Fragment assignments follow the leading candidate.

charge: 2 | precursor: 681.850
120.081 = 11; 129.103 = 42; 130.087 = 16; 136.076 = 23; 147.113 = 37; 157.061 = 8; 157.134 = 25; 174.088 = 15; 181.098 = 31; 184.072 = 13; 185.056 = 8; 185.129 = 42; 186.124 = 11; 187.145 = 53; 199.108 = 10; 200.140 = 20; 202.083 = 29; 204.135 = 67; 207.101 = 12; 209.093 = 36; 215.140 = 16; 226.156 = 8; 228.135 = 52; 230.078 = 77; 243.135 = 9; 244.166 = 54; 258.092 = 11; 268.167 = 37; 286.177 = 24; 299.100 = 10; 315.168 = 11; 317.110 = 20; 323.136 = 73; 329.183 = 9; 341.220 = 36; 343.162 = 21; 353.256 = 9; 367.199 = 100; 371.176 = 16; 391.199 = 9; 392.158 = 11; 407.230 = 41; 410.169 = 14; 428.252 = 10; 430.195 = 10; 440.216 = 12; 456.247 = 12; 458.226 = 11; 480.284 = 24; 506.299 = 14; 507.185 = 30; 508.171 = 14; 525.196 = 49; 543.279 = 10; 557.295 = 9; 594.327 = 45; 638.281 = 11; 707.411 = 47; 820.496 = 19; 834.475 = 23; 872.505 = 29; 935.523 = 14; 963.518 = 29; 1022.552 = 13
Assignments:
147.113: y1
204.135: y2
367.199: y3
480.284: y4
594.327: y5
707.411: y6
820.496: y7
935.523: y8
1022.552: y9
129.103: y1-H2O
130.087: y1-NH3
186.124: y2-H2O
209.093: b2-H2O
323.136: b3-H2O
410.169: b4-H2O
525.196: b5-H2O
638.281: b6-H2O
199.108: a2
299.100: internal NSD-H2O
317.110: internal NSD
341.220: internal IIN
391.199: internal NIY
430.195: internal NSDI
456.247: internal DIIN
136.076: imm(Y)
Interpretation: EPNSDIINIYGK
Probability: 99%
Modifications: none
Monoisotopic mass: 1361.6827 Da
Cleavages seen: 9 of 11
Organism: Fusobacterium nucleatum
Order not shown by the fragments: E1-N3

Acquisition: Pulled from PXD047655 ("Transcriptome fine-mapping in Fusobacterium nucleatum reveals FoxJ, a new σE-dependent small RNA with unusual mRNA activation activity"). Species: Fusobacterium nucleatum subsp. nucleatum ATCC 23726. Conditions of this sample: strain: ATCC 23726; material: cells; genome: NZ_CP028109.1. enzyme=trypsin. Data were collected with HCD fragmentation on Orbitrap Fusion.